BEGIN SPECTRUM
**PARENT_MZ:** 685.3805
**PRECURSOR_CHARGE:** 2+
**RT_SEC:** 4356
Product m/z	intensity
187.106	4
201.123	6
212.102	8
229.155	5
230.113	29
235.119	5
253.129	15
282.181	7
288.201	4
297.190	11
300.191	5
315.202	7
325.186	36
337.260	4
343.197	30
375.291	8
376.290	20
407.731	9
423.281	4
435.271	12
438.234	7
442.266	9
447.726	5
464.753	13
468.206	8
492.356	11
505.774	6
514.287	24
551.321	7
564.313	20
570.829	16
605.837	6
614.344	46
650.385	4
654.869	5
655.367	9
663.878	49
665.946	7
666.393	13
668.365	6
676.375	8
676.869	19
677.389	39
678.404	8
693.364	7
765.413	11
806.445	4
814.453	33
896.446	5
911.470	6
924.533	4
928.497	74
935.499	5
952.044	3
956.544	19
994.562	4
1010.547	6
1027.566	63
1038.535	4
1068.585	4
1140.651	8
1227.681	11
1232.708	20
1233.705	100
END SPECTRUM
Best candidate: [+43.0058]-VSIVNHLEFLR
Est. probability: 99%
Next best: nothing close
Modified residues: carbamylation on the N-terminus; Formula: C62H100N18O17; Precursor error: -3.6 ppm; Share of listed intensity explained: 56%; Bonds covered: 9 of 10; Protein match: E3 ubiquitin-protein ligase HUWE1 (HUWE1, Q7Z6Z7); Taxon: Homo sapiens; Measured neutral mass: 1368.746 Da
Marked peaks: 201.123: internal SI; 212.102: b2-18; 230.113: b2; 282.181: internal SIV-18; 288.201: y2; 300.191: internal SIV; 315.202: a3; 325.186: b3-18; 343.197: b3; 407.731: y6^2; 435.271: y3; 442.266: b4; 464.753: y7^2; 505.774: y8-17^2; 514.287: y8^2; 564.313: y4; 570.829: y9^2; 605.837: y10-17^2; 614.344: y10^2; 676.375: prec-18^2; 676.869: prec-17^2; 693.364: b6; 806.445: b7; 814.453: y6; 911.470: y7-17; 928.497: y7; 935.499: b8; 1010.547: y8-17; 1027.566: y8; 1140.651: y9; 1227.681: y10

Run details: In terms of species, the sample is from Homo sapiens. Sample details: strain: BT-474; material: cultured breast cancer cells; extract: full proteome, hydrophilic strong anion exchange fractionation; fraction: 8. Digestion was done with trypsin. Fragmentation by HCD.